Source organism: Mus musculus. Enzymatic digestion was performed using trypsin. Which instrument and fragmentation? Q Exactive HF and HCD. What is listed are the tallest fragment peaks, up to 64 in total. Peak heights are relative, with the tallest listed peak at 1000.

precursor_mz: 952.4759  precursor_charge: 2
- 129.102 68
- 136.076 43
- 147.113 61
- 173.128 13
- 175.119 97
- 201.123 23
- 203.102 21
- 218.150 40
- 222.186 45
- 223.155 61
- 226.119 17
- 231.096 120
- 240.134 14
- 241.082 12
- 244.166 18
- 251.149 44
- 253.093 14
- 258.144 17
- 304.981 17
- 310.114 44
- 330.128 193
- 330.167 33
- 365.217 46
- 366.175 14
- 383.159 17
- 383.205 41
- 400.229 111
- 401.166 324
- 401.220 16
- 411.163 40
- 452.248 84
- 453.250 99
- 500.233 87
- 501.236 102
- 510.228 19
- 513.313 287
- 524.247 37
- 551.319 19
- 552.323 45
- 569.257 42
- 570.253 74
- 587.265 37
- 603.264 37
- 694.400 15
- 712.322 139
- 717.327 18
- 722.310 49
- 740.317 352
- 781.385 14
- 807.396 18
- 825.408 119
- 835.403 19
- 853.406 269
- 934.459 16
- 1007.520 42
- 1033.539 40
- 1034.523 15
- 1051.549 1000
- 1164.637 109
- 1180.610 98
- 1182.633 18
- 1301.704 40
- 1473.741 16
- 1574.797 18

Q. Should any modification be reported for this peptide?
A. The answer is no.

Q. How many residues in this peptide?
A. Peptide length = 17 residues.

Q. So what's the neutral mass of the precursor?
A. The value is 1902.937 Da, the product of (m/z − 1.00728) and 2.

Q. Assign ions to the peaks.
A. 175.119 y1 +R, 400.229 y3 +PQ, 513.313 y4 +L, 1051.549 y9, 1164.637 y10 +I, 1301.704 y11 +H, 1473.741 y13 +GD, 1574.797 y14 +T, 231.096 b2 +TE, 330.167 b3 +V, 603.264 b6 +TGD, 740.317 b7 +H, 853.406 b8 +I, 383.205 y3-17, 1033.539 y9-18, 1034.523 y9-17, 722.310 b7-18, 835.403 b8-18, 203.102 a2, 712.322 a7, 825.408 a8, 173.128 internal VT-28, 201.123 internal VT, 223.155 internal HI-28, 226.119 internal PQ, 240.134 internal VTG-18, 251.149 internal HI, 253.093 internal DH, 258.144 internal VTG, 310.114 internal GDH, 366.175 internal DHI, 411.163 internal TGDH

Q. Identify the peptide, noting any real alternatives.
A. TEVTGDHIPTPQDLPQR (confidence 99%)

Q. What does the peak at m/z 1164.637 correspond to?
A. You are looking at y10 at m/z 1164.637, which corresponds to the last 10 residues (IPTPQDLPQR), charge 1+.